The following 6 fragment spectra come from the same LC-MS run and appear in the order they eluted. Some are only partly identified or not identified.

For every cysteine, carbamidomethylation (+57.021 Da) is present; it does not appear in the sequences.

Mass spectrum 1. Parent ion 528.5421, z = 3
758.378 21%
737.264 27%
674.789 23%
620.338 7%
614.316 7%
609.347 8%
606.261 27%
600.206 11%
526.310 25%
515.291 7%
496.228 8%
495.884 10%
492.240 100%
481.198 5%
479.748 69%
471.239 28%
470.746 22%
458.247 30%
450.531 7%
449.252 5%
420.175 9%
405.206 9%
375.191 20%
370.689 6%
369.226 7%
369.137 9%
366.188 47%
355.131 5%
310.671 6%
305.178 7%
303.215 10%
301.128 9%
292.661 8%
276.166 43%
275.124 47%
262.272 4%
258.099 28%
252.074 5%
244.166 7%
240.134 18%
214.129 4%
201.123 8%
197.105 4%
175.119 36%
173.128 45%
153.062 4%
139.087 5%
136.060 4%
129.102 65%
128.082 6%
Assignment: HHYDS[+79.9663]DEKSETR, probability 0.99
Mods: phosphorylation on S5; Molecular formula: C61H91N20O28P; Theoretical neutral mass: 1582.6049 Da; Precursor mass error: -0.3 ppm
Assignments: 492.24: y4 | 366.19: y6-H2O++ | 275.12: b2 | 276.17: y2 | 175.12: y1 | 606.26: y10-H3PO4++ | 737.26: b6-H3PO4 | 674.79: y11-H3PO4++ | 375.19: y6++ | 495.88: prec-H3PO4+++ | 301.13: internal HY | 420.18: b3-H2O | 405.21: y3 | 369.14: b6-H3PO4++ | 620.34: y5 | 310.67: y5++

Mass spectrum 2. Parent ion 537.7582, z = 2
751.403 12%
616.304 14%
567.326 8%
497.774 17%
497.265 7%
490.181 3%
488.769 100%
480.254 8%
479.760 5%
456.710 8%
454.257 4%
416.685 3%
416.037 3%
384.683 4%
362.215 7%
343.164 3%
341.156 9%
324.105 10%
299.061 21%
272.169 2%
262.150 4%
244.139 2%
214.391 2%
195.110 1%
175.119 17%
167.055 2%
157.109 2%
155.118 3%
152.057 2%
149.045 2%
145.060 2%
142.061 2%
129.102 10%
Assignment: RS[+79.9663]PSPPPTR, probability 0.85 or something else, probability 0.15
Mods: phosphorylation on S2; Molecular formula: C42H72N15O16P; Theoretical neutral mass: 1073.5019 Da; Precursor mass error: -0.1 ppm
Assignments: 488.77: prec-H3PO4++ | 175.12: y1 | 751.40: y7 | 324.11: b2 | 567.33: y5 | 490.18: b4-H2O | 157.11: y1-H2O

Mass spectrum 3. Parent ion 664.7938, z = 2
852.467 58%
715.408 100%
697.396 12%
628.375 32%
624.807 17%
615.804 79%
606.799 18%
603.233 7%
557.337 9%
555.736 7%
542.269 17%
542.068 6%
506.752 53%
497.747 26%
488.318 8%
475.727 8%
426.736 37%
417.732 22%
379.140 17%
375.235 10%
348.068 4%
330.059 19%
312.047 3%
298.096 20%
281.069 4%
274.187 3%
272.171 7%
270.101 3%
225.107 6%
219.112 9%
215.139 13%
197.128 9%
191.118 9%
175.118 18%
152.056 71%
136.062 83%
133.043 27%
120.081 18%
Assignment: FACHSAS[+79.9663]LTVR, probability 0.98
Mods: phosphorylation on S7; Molecular formula: C53H86N17O19PS; Theoretical neutral mass: 1327.5744 Da; Precursor mass error: -1.0 ppm
Assignments: 715.41: y7-H3PO4 | 615.80: prec-H3PO4++ | 852.47: y8-H3PO4 | 506.75: y9-H3PO4++ | 426.74: y8-H3PO4++ | 628.38: y6-H3PO4 | 133.04: immonium C(cam) | 298.10: internal CH | 175.12: y1 | 120.08: immonium F | 379.14: b3 | 542.27: y10-H3PO4++ | 215.14: internal LT | 375.24: y3 | 219.11: b2 | 191.12: a2 | 557.34: y5-H3PO4 | 197.13: internal LT-H2O | 488.32: y4 | 475.73: y8++ | 603.23: b5 | 555.74: y9++ | 274.19: y2 | 270.10: internal CH-CO

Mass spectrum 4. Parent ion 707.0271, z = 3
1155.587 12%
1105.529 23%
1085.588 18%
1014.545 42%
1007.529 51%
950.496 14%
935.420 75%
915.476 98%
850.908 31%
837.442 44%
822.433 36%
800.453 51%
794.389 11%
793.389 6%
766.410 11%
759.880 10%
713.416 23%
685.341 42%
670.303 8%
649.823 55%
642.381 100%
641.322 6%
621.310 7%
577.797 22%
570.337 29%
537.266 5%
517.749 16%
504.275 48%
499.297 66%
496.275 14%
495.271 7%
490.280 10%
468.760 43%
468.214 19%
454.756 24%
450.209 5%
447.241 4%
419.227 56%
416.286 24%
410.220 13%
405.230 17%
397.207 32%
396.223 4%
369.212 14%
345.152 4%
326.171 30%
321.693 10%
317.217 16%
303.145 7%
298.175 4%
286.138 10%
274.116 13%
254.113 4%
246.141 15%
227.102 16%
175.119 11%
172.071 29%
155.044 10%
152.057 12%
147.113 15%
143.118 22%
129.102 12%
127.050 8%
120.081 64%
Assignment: S[+79.9663]PSSKPSLAVAVDSAPEVAVK, probability 0.85 or SPSSKPS[+79.9663]LAVAVDSAPEVAVK, probability 0.05 or SPS[+79.9663]SKPSLAVAVDSAPEVAVK, probability 0.05
Too few site-determining ions to place the modification firmly.
Mods: phosphorylation on S1; Molecular formula: C89H152N23O34P; Theoretical neutral mass: 2118.0610 Da; Precursor mass error: -0.7 ppm
Assignments, assuming the first: 642.38: y6 | 915.48: y9 | 935.42: b9 | 419.23: b9-H3PO4++ | 800.45: y8 | 504.28: b11-H3PO4++ | 837.44: b9-H3PO4 | 468.76: b10-H3PO4++ | 1014.55: y10 | 397.21: internal APEV | 326.17: internal PEV | 416.29: y4 | 1105.53: b11 | 713.42: y7 | 468.21: b9++ | 1085.59: y11 | 517.75: b10++ | 227.10: internal PE | 317.22: y3 | 147.11: y1 | 496.28: internal PEVAV | 369.21: internal PSLA | 129.10: y1-H2O | 766.41: b8-H3PO4 | 321.69: y6++ | 286.14: internal AVD | 298.18: internal PSL | 254.11: b3-H3PO4

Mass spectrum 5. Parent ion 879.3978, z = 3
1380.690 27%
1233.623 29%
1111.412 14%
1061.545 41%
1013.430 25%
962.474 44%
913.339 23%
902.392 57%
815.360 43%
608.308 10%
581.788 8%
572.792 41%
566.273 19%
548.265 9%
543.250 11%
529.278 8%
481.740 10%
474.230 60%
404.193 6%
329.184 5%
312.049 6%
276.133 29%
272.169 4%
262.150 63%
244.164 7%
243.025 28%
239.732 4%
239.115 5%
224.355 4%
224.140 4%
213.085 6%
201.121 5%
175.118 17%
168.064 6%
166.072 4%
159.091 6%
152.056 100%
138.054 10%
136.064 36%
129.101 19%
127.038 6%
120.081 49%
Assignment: SPLMHPDALVTAFQQSGSQS[+79.9663]PDSR, probability 0.85 or something else, probability 0.15
Mods: phosphorylation on S20; Molecular formula: C108H171N32O41PS; Theoretical neutral mass: 2635.1738 Da; Precursor mass error: -0.8 ppm
Assignments: 262.15: y2 | 474.23: y4 | 902.39: y9-H3PO4 | 120.08: immonium F | 962.47: b9 | 815.36: y8-H3PO4 | 1061.55: b10 | 572.79: b11-H2O++ | 1233.62: b12 | 276.13: internal FQ | 1380.69: b13 | 913.34: y8 | 566.27: b5 | 175.12: y1 | 543.25: y5-H3PO4 | 608.31: b12-H2O++ | 481.74: b9++ | 548.27: b5-H2O | 404.19: internal FQQ | 213.09: internal PD | 201.12: internal VT

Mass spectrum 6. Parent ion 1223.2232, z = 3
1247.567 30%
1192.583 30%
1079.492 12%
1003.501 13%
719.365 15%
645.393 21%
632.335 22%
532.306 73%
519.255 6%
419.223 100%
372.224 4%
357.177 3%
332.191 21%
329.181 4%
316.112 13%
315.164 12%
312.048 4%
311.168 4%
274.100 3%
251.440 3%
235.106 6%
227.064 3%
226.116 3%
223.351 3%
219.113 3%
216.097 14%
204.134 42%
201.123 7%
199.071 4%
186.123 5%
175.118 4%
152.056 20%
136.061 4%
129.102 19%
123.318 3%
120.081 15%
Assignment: KFQDLSEGSSISQLS[+79.9663]FAEDISADEDDQILSQGK, probability 0.35 or KFQDLSEGSSISQLSFAEDIS[+79.9663]ADEDDQILSQGK, probability 0.35 or KFQDLSEGSSIS[+79.9663]QLSFAEDISADEDDQILSQGK, probability 0.15
Too few site-determining ions to place the modification firmly.
Assignments, assuming the first: 419.22: y4 | 532.31: y5 | 204.13: y2 | 1192.58: b11 | 1247.57: y11 | 632.34: b5 | 645.39: y6 | 332.19: y3 | 129.10: y1-H2O | 120.08: immonium F | 719.37: b6 | 216.10: internal SQ | 1003.50: y9 | 316.11: internal AED | 1079.49: b10 | 315.16: y3-NH3 | 201.12: internal LS | 519.26: b4 | 186.12: y2-H2O | 329.18: internal ISQ | 311.17: internal ISQ-H2O | 274.10: internal SEG | 357.18: internal QDL | 219.11: internal FA

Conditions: The material is from Homo sapiens. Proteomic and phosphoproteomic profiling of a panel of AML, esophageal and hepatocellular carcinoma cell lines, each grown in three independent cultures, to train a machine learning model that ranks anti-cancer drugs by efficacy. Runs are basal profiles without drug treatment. Sample conditions: material: cancer cell line. The enzyme used for digestion was trypsin. MS/MS acquired on Q Exactive Plus.